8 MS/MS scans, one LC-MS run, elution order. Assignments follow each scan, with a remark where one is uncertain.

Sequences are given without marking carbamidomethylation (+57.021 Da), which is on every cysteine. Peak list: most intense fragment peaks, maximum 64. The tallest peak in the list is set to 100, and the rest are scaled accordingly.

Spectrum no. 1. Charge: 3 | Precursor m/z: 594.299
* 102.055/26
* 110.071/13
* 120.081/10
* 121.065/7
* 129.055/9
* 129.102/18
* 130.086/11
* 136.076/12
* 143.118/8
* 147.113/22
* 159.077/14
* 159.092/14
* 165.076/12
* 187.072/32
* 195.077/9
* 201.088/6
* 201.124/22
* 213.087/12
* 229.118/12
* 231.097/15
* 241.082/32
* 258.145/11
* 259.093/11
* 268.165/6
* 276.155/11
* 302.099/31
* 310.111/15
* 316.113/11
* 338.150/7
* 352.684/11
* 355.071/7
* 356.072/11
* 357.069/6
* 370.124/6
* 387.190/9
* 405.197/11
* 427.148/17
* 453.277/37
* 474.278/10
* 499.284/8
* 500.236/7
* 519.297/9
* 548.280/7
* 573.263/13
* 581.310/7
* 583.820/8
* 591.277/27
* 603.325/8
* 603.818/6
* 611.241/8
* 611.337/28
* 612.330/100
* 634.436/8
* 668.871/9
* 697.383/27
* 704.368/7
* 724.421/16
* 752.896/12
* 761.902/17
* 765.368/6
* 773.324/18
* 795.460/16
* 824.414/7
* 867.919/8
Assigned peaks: {"y1 +K": 147.113, "y4 +NRG": 474.278, "y5 +H": 611.337, "y6 +I": 724.421, "y7 +A": 795.460, "y9++ +EL": 519.297, "y10++ +E": 583.820, "y11++ +G": 612.330, "y12++ +I": 668.871, "y13++ +G": 697.383, "y14++ +E": 761.902, "b2 +EE": 259.093, "y1-H2O": 129.102, "y1-NH3": 130.086, "y11-H2O++": 603.325, "y11-NH3++": 603.818, "y14-H2O++": 752.896, "b2-H2O": 241.082, "b3-H2O": 370.124, "b4-H2O": 427.148, "a1": 102.055, "a2": 231.097, "internal EG-CO": 159.077, "internal EG": 187.072, "internal EEG": 316.113, "imm. H": 110.071}
Assignment: EEEGIGEELAIHNRGK (99%)
Calculated mass: 1779.8751 Da
Explained intensity: 53%
Source protein: Craniofacial development protein 1 (CFDP1, Q9UEE9)
Protein positions: 253-268
Measured neutral mass: 1779.875 Da
Residues whose order the peaks leave open: E8-L9, N13-G15

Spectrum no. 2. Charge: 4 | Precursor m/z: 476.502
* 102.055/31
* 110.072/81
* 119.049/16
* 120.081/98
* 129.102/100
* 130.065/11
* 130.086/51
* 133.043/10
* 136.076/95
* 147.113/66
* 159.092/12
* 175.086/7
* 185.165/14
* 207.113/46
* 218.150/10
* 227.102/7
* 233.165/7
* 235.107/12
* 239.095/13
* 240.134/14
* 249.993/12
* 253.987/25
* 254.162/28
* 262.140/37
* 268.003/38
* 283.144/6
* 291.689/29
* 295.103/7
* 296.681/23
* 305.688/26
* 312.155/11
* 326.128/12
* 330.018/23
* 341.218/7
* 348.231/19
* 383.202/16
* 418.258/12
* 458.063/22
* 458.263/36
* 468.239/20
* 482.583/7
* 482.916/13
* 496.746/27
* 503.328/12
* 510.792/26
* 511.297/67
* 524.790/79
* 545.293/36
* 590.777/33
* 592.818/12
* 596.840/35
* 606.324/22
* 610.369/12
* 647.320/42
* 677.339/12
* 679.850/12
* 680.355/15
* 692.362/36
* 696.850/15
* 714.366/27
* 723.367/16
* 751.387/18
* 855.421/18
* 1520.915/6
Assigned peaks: {"y1 +K": 147.113, "y2 +D": 262.140, "y4 +PV": 458.263, "y5 +S": 545.293, "y6 +F": 692.362, "y7 +Y": 855.421, "y8++ +H": 496.746, "y10++ +GM": 590.777, "y11++ +I": 647.320, "y12++ +V": 696.850, "b2 +RP": 254.162, "b3 +E": 383.202, "b4 +K": 511.297, "b5 +V": 610.369, "b5++": 305.688, "b9++": 524.790, "b10++ +Y": 606.324, "b11++ +F": 679.850, "b12++ +S": 723.367, "b12+++": 482.583, "y1-H2O": 129.102, "y1-NH3": 130.086, "b5-H2O++": 296.681, "b12-H2O++": 714.366, "internal FS-CO": 207.113, "internal PE": 227.102, "internal FS": 235.107, "internal PVD": 312.155, "internal GMH": 326.128, "imm. E": 102.055, "imm. H": 110.072, "imm. F": 120.081, "imm. Y": 136.076, "b11++ isotope": 680.355}
Assignment: RPEKVIGMHYFSPVDK (99%)
Calculated mass: 1901.9822 Da
Explained intensity: 73%
Source protein: Trifunctional enzyme subunit alpha, mitochondrial (HADHA, P40939)
Protein positions: 490-505
Measured neutral mass: 1901.979 Da
Residues whose order the peaks leave open: R1-P2, G7-M8, P13-V14

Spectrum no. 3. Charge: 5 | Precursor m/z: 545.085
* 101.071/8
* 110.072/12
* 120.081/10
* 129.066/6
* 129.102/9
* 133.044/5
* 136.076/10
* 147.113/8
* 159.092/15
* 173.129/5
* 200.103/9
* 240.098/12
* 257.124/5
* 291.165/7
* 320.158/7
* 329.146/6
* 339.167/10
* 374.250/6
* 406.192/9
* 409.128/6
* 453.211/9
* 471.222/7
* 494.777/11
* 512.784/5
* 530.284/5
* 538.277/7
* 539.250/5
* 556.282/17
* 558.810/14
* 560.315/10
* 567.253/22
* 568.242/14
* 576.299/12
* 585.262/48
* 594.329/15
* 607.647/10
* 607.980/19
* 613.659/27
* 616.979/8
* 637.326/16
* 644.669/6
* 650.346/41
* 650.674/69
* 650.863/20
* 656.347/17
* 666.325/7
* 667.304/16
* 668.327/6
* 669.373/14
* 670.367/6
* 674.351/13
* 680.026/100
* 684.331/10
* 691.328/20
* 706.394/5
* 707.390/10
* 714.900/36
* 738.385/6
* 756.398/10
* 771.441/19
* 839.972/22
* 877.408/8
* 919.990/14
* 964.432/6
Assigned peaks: {"y1 +K": 147.113, "y3 +AR": 374.250, "y8++": 494.777, "y9++ +Q": 558.810, "y10++ +A": 594.329, "y12++ +QL": 714.900, "y13++ +I": 771.441, "y14++ +H": 839.972, "y14+++": 560.315, "y15++ +C": 919.990, "y15+++": 613.659, "y16+++ +Q": 656.347, "y17+++ +A": 680.026, "b2 +QQ": 257.124, "b4 +VD": 471.222, "b5 +N": 585.262, "b6 +V": 684.331, "y1-H2O": 129.102, "b2-NH3": 240.098, "b3-NH3": 339.167, "b4-H2O": 453.211, "b5-H2O": 567.253, "b5-NH3": 568.242, "b6-H2O": 666.325, "b6-NH3": 667.304, "a1": 101.071, "internal AQ": 200.103, "internal VDN": 329.146, "imm. H": 110.072, "imm. C(cam)": 133.044}
Assignment: QQVDNVAQCHIQLAQSLREEARK (99%)
Calculated mass: 2720.3776 Da
Explained intensity: 55%
Source protein: Proline-serine-threonine phosphatase-interacting protein 2 (PSTPIP2, Q9H939)
Protein positions: 82-104
Measured neutral mass: 2720.389 Da
Residues whose order the peaks leave open: V3-D4, Q12-L13, S16-E20, A21-R22

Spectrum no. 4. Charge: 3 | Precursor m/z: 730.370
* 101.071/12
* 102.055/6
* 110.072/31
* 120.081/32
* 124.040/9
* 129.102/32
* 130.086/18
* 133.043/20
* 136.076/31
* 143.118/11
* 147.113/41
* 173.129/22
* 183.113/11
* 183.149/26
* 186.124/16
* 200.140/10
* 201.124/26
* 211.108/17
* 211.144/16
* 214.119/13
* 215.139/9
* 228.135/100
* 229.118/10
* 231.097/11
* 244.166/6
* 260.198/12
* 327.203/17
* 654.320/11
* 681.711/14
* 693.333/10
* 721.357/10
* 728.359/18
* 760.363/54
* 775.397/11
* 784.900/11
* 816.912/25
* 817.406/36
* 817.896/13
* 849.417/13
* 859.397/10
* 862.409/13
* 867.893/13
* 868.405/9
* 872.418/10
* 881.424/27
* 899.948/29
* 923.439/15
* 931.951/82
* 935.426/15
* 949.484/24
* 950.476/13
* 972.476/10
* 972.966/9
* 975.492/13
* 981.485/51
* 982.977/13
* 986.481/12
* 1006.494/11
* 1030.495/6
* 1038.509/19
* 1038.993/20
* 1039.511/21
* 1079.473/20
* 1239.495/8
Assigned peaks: {"y1 +K": 147.113, "y5": 693.333, "y10++": 654.320, "y12++ +PD": 760.363, "y13++ +I": 816.912, "y14++ +E": 881.424, "y15++ +T": 931.951, "y16++ +V": 981.485, "y17++ +N": 1038.509, "b2 +IN": 228.135, "b3 +V": 327.203, "y1-H2O": 129.102, "y1-NH3": 130.086, "y12-CH4SO++": 728.359, "y14-H2O++": 872.418, "y15-CH4SO++": 899.948, "y15-NH3++": 923.439, "y16-CH4SO++": 949.484, "y16-H2O++": 972.476, "y16-NH3++": 972.966, "b2-NH3": 211.108, "a2": 200.140, "internal VT-CO": 173.129, "internal VT-H2O": 183.113, "internal IP-CO": 183.149, "internal NV-CO": 186.124, "internal VT": 201.124, "internal IP": 211.144, "internal NV": 214.119, "internal TL": 215.139, "internal TE": 231.097, "imm. Q": 101.071, "imm. E": 102.055}
Assignment: INVTEIPDTLREDQM(+15.99)RDK (99%)
Calculated mass: 2188.0794 Da
Explained intensity: 63%
Source protein: N-myc-interactor (NMI, Q13287)
Protein positions: 159-176
Measured neutral mass: 2188.088 Da
Residues whose order the peaks leave open: P7-D8, T9-D13, Q14-D17

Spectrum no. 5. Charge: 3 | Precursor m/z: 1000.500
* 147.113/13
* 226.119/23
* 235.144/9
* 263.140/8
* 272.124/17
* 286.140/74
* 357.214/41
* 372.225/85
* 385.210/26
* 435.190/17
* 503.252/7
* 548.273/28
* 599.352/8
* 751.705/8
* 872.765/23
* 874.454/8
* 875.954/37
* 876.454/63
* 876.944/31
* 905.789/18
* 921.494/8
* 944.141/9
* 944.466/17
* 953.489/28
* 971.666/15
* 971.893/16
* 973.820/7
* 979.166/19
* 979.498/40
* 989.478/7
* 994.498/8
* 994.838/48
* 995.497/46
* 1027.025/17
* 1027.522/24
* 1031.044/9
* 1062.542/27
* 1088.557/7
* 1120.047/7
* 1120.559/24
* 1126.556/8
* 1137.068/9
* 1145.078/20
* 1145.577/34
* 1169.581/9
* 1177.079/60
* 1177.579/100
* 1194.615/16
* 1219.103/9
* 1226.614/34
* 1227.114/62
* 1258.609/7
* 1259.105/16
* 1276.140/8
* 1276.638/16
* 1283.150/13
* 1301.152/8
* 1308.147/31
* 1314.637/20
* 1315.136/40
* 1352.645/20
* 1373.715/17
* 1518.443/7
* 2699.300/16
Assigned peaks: {"y1 +K": 147.113, "y3 +PQ": 372.225, "y5 +NL": 599.352, "y16++": 874.454, "y18++ +GT": 953.489, "y19++ +F": 1027.025, "y20++ +A": 1062.542, "y22++ +ND": 1177.079, "y23++ +V": 1226.614, "y24++ +Y": 1308.147, "b3 +LGD": 286.140, "b4 +V": 385.210, "b5 +Y": 548.273, "b25++": 1314.637, "y18-CH4SO++": 921.494, "y22-CH4SO++": 1145.078, "y23-CH4SO++": 1194.615, "y24-CH4SO++": 1276.140, "a4": 357.214, "prec-CH4SO+++": 979.166, "prec-H2O+++": 994.498, "internal GDV": 272.124, "internal GDVY": 435.190, "prec-CH4SO+++ isotope": 979.498, "y19++ isotope": 1027.522, "y22-CH4SO++ isotope": 1145.577, "y22++ isotope": 1177.579, "y23++ isotope": 1227.114, "y24-CH4SO++ isotope": 1276.638, "b25++ isotope": 1315.136}
Assignment: LGDVYVNDAFGTAHRAHSSM(+15.99)VGVNLPQK (90%)
Calculated mass: 2998.4719 Da
Explained intensity: 62%
Source protein: Phosphoglycerate kinase 1 (PGK1, P00558)
Protein positions: 157-184
Measured neutral mass: 2998.478 Da
Residues whose order the peaks leave open: L1-D3, N7-D8, G11-T12, A13-V23, N24-L25, P26-Q27

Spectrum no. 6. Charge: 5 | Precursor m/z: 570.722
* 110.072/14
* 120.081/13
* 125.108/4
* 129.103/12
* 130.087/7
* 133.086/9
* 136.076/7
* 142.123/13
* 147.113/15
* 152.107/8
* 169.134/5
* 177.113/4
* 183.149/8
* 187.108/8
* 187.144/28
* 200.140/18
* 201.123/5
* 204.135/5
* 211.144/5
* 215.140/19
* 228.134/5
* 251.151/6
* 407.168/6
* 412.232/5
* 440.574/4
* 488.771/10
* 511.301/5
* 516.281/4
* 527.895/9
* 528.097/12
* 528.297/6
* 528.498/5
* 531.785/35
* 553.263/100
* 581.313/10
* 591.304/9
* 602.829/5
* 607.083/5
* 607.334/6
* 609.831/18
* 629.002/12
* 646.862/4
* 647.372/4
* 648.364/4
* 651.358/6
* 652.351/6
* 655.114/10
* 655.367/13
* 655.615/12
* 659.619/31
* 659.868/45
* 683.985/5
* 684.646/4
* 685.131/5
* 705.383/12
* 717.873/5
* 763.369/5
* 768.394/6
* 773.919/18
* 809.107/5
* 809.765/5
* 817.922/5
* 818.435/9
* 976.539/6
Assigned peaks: {"y1 +K": 147.113, "y2 +G": 204.135, "y4 +AH": 412.232, "y5 +V": 511.301, "y6 +H": 648.364, "y7 +G": 705.383, "y10 +GTI": 976.539, "y10++": 488.771, "y23+++": 809.107, "y25^5 +PL": 527.895, "b2 +LT": 215.140, "y1-H2O": 129.103, "y1-NH3": 130.087, "y2-NH3": 187.108, "a2": 187.144, "imm. H": 110.072, "y25^5 isotope": 528.097, "y25^5 2nd isotope": 528.297, "y25^5 3rd isotope": 528.498}
Assignment: LTPLSHEVISRQATINIGTIGHVAHGK (90%)
Calculated mass: 2848.5672 Da
Explained intensity: 26%
Measured neutral mass: 2848.574 Da
Residues whose order the peaks leave open: L1-T2, P3-L4, S5-I17, G18-I20, A24-H25

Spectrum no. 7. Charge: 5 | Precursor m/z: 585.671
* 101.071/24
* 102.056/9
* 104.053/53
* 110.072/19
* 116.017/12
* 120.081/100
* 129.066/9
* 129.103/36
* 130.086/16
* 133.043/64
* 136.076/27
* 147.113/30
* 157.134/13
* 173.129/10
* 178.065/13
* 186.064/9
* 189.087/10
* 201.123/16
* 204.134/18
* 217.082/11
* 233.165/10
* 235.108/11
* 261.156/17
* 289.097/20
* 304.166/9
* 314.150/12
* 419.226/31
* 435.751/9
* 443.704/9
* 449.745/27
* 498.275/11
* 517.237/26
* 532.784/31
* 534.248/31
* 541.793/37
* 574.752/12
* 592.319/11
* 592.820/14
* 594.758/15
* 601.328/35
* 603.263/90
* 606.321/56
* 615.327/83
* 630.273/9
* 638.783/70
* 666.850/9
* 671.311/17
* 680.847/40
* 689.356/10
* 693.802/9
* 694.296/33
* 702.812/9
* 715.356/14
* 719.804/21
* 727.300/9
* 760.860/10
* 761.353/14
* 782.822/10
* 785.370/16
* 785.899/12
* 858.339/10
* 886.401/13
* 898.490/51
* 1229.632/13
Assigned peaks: {"y1 +K": 147.113, "y2 +G": 204.134, "y3 +G": 261.156, "y5 +GT": 419.226, "y6 +N(+0.98)": 534.248, "y7 +H": 671.311, "y9 +TN": 886.401, "y9++": 443.704, "y10++ +F": 517.237, "y11++ +D": 574.752, "y12++ +G": 603.263, "y13++ +A": 638.783, "y14++ +Q": 702.812, "y15++ +C": 782.822, "b8": 898.490, "b8++": 449.745, "b9++ +P": 498.275, "b10++ +S": 541.793, "b11 +F": 1229.632, "b11++": 615.327, "b12++ +M": 680.847, "b13++ +C": 760.860, "y1-H2O": 129.103, "y1-NH3": 130.086, "y13-NH3++": 630.273, "y14-H2O++": 693.802, "y14-NH3++": 694.296, "b10-H2O++": 532.784, "b11-H2O++": 606.321, "internal AG": 129.066, "internal ST": 189.087, "internal SF": 235.108, "internal CQ": 289.097, "imm. Q": 101.071, "imm. M": 104.053, "imm. H": 110.072, "imm. F": 120.081, "imm. C(cam)": 133.043}
Assignment: GSTFHRVIPSFMCQAGDFTNHN(+0.98)GTGGK (99%)
Calculated mass: 2923.3130 Da
Explained intensity: 77%
Source protein: Peptidyl-prolyl cis-trans isomerase F, mitochondrial (PPIF, P30405)
Protein positions: 92-118
Measured neutral mass: 2923.319 Da
Residues whose order the peaks leave open: G1-I8, T19-N20, G23-T24

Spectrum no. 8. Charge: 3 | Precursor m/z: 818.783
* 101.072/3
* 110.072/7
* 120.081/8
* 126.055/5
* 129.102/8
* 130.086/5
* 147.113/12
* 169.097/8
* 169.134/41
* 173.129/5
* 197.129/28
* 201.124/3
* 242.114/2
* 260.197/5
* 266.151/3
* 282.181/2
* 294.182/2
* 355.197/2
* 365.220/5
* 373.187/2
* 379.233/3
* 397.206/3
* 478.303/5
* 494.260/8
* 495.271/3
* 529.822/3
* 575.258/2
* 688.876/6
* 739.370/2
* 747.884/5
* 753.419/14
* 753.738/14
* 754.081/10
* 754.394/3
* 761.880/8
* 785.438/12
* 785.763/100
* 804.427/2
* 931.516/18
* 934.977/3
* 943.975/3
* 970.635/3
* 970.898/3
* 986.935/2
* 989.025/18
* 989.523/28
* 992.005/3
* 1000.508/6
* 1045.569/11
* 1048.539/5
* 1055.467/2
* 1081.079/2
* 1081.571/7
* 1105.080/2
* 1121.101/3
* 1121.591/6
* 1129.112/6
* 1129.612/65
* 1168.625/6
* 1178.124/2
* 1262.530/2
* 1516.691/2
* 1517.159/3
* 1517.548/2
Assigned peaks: {"y1 +K": 147.113, "y2 +L": 260.197, "y9++": 529.822, "y16++": 931.516, "y17++ +N(+0.98)": 989.025, "y18++ +I": 1045.569, "y19++ +A": 1081.079, "y20++ +P": 1129.612, "y21++ +P": 1178.124, "y21+++": 785.763, "b2 +VP": 197.129, "b3 +P": 294.182, "b4 +A": 365.220, "b5 +I": 478.303, "y1-H2O": 129.102, "y1-NH3": 130.086, "y7-NH3++": 379.233, "y14-NH3++": 785.438, "y20-NH3++": 1121.101, "a2": 169.134, "internal PA": 169.097, "internal PPA": 266.151, "internal PAI": 282.181, "internal PAIN(+0.98)": 397.206, "internal PPAIN(+0.98)": 494.260, "imm. Q": 101.072, "imm. F": 120.081, "y17++ isotope": 989.523}
Assignment: VPPAIN(+0.98)QFTQALDRQTATQLLK (80%)
Measured neutral mass: 2453.327 Da

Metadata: Species of origin: Homo sapiens. Recorded for this sample: method: Q Exactive, LC-MS/MS. Digest: trypsin. These are HCD spectra.